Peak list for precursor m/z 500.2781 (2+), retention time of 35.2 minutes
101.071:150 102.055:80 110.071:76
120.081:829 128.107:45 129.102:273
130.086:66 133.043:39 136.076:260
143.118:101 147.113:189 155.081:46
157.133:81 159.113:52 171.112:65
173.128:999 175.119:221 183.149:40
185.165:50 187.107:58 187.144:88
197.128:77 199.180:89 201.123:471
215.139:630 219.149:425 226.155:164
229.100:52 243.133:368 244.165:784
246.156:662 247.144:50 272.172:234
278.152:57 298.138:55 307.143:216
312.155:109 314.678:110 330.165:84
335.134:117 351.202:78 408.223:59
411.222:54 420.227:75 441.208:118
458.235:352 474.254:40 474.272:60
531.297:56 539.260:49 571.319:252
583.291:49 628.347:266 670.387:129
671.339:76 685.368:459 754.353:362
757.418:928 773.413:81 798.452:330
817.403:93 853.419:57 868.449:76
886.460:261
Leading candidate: IESVLPDAR
Match confidence: 99%
Theoretical neutral mass: 998.5397 Da
Precursor error: +2.0 ppm
Source protein: Nesprin-1-like (LOC116308019, A0A6P8J3K3)
Protein positions: 8335-8343
Precursor neutral mass: 998.542 Da
Residues whose order the peaks leave open: P6-D7
Marked peaks: 102.06 is E immonium | 175.12 is y1 | 215.14 is a2 | 243.13 is b2 | 246.16 is y2 | 312.16 is b3-H2O | 330.17 is b3 | 411.22 is b4-H2O | 441.21 is y4-NH3 | 458.24 is y4 | 571.32 is y5 | 670.39 is y6 | 757.42 is y7 | 868.45 is y8-H2O | 886.46 is y8
Looks chimeric with: TVIGPGPVMK (2+), giving 147.11 is y1 | 201.12 is b2 | 278.15 is y2 | 474.27 is y4 | 531.30 is y5 | 628.35 is y6 | 685.37 is y7 | 798.45 is y8

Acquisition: Sample origin: Actinia fragacea. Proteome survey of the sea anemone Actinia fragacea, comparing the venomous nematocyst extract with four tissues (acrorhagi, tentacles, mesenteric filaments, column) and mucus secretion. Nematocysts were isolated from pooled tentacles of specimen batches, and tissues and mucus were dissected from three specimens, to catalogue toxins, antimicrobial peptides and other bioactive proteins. The protease used was trypsin. The mass spectrometer used for acquisition was Q Exactive HF.